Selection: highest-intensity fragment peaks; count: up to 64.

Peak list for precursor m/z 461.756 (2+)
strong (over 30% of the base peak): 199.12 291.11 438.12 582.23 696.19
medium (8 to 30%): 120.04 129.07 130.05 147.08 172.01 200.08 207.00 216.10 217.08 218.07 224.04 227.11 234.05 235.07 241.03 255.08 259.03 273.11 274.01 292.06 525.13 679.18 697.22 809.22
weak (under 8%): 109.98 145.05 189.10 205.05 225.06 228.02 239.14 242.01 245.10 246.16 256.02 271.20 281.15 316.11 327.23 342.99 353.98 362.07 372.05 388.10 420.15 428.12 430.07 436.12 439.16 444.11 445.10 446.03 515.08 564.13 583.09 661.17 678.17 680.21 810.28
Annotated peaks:
immonium F	120.04
y1-H2O	129.07
y1	147.08
a2	199.12
y2-H2O	216.10
y2-NH3	217.08
b2	227.11
y2	234.05
y3-H2O	273.11
y3	291.11
y4-H2O	420.15
y4	438.12
y4 M+1	439.16
y5	525.13
y6-H2O	564.13
y6	582.23
y6 M+1	583.09
y7-H2O	678.17
y7-NH3	679.18
y7-NH3 M+1	680.21
y7	696.19
y8	809.22
y8 M+1	810.28
Peptide: LLNGSFGSK
Conf.: 99%
Mods: none; Elemental formula: C41H67N11O13; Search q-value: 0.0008; Source protein: Flagellin B (flaB, P0C6C4); Location: 137-145; Order not fixed by the main ion series: none

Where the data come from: The study's record names Vibrio cholerae O1 biovar El Tor str. N16961 and Vibrio phage ICP1_2006_E. Sample details: strain: ICP1_2006_Dha_E deltaCRISPR deltacas2-3; material: purified ICP1 virions; genotype: PLE-negative host; treatment: infection with ICP1_2006_Dha_E deltaCRISPR deltacas2-3 at MOI 2.5. Digestion enzyme: trypsin. MS2 spectra: HCD, acquired on Orbitrap Fusion Lumos. Fragments were measured at unit resolution, so match them within 0.5 m/z.